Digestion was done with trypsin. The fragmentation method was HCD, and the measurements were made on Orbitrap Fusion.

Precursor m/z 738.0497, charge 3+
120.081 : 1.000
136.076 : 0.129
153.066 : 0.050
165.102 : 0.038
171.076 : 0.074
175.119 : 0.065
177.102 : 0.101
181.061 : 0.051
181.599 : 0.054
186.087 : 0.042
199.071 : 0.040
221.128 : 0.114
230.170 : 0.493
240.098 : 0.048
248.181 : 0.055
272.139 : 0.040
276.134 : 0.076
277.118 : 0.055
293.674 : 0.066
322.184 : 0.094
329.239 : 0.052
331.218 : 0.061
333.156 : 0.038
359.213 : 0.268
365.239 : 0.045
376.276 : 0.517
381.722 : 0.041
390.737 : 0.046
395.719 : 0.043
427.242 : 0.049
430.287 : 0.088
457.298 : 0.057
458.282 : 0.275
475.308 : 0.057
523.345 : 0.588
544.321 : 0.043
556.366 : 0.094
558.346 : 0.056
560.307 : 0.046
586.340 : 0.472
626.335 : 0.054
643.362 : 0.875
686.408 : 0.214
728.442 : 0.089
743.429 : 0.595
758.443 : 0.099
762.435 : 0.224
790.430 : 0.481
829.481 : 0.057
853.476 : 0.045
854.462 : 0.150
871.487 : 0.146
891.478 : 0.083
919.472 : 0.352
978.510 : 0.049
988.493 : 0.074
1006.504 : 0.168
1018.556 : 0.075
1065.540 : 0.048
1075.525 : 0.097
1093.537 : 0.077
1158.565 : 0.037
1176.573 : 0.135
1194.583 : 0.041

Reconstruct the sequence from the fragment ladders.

Precursor m/z 738.0497 at 3+ works out to 2211.127 Da neutral mass.

y series read C-terminus first; origin at water plus a proton (19.018):
y1 376.276: +357.258 = K(+229.16)
y2 523.345: +147.069 = F
y3 686.408: +163.063 = Y
y4 743.429: +57.021 = G
y5 871.487: +128.058 = Q
y6 1018.556: +147.069 = F
The last y ion falls 1193.58 short of MH+, which corresponds to a gap of unknown composition

The b series goes from the N-terminus, and its starting value is a proton (1.007):
b1 359.213: +358.206 = E with the terminal +229.16
b2 458.282: +99.069 = V
b3 586.340: +128.058 = Q
b4 643.362: +57.022 = G
b5 790.430: +147.068 = F
b6 919.472: +129.042 = E
b7 1006.504: +87.032 = S
b8 1093.537: +87.033 = S
b9 1194.583: +101.046 = T

Sequence matched: [+229.1629]-EVQGFESSTFQGYFK[+229.1629] (theoretical mass 2211.125 Da).

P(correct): 99%
Matched peaks: y1 = 376.276; y2 = 523.345; y3 = 686.408; y4 = 743.429; y5 = 871.487; y6 = 1018.556; y7²⁺ = 560.307; b1 = 359.213; b2 = 458.282; b3 = 586.340; b4 = 643.362; b5 = 790.430; b6 = 919.472; b7 = 1006.504; b8 = 1093.537; b9 = 1194.583; y5-NH3 = 854.462; b4-NH3 = 626.335; b7-H2O = 988.493; b8-H2O = 1075.525; b9-H2O = 1176.573; a1 = 331.218; a2 = 430.287; a3 = 558.346; a5 = 762.435; a6 = 891.478; a7 = 978.510; a8 = 1065.540; internal QG = 186.087; internal FQ = 276.134; internal FE = 277.118; internal QGF = 333.156; immonium F = 120.081; immonium Y = 136.076; tag ion = 230.170